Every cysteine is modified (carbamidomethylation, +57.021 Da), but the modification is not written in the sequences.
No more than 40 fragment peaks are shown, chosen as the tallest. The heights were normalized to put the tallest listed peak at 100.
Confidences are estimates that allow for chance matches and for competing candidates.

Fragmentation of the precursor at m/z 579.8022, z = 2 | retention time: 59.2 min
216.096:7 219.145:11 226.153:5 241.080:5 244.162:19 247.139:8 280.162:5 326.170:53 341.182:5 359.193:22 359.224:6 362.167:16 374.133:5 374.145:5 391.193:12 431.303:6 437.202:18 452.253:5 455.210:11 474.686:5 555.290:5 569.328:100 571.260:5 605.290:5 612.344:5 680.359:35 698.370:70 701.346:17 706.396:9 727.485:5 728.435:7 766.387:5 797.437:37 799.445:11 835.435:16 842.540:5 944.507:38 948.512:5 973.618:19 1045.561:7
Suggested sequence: DVFVEPLDPK, very high, 99%
Mods: none | Formula: C54H83N11O17 | Calculated monoisotopic mass: 1157.5968 Da | Share of listed intensity explained: 65% | Observed mass: 1157.590 Da | Order not fixed by the main ion series: D1-V2, P6-L7, P9-K10
Marked peaks: y2-H2O = 226.153, y2 = 244.162, VEP internal = 326.170, y3-H2O = 341.182, y3 = 359.193, b3 = 362.167, EPLD internal = 455.210, y5 = 569.328, y6-H2O = 680.359, y6 = 698.370, y7 = 797.437, y8 = 944.507

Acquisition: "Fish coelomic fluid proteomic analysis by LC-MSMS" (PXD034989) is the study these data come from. Cleavage enzyme: trypsin. Acquired on timsTOF Pro.